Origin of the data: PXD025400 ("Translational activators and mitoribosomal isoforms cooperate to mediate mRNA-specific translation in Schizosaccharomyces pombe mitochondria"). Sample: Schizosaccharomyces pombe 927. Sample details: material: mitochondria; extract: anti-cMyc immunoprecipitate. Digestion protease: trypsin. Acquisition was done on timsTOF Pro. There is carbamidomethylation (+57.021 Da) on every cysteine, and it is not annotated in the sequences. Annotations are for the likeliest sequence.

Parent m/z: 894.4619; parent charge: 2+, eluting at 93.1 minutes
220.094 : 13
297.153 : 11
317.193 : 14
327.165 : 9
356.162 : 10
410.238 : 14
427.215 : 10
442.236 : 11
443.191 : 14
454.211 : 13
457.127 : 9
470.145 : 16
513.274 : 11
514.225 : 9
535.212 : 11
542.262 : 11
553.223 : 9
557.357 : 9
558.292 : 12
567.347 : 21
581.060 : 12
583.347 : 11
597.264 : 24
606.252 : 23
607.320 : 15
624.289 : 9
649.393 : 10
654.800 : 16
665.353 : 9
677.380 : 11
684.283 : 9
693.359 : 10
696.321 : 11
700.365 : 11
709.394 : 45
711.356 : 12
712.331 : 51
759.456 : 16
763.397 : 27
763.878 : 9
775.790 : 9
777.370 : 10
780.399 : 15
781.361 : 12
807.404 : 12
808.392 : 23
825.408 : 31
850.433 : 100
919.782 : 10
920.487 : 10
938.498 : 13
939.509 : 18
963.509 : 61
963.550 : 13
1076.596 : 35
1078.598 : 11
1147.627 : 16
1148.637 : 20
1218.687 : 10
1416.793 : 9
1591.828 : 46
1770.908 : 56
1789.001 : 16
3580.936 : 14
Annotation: 763.397 y6, 850.433 y7 +S, 963.509 y8 +L, 1076.596 y9 +I, 1147.627 y10 +A, 1218.687 y11 +A, 1416.793 y13 +PT, 712.331 b8, 825.408 b9 +I, 938.498 b10 +L, 700.365 y13-NH3²⁺, 553.223 b6-NH3, 807.404 b9-H2O, 808.392 b9-NH3, 920.487 b10-H2O, 1148.637 y10 iso1
Matches:
- GEANPTAAILSACLMLR - 90%
Modifications: only the fixed ones
Elemental formula: C75H130N22O24S2
Monoisotopic mass: 1786.9070 Da
Intensity explained: 38%
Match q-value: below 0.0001
Stretches of unproven order: G1-N4, P5-T6, A12-R17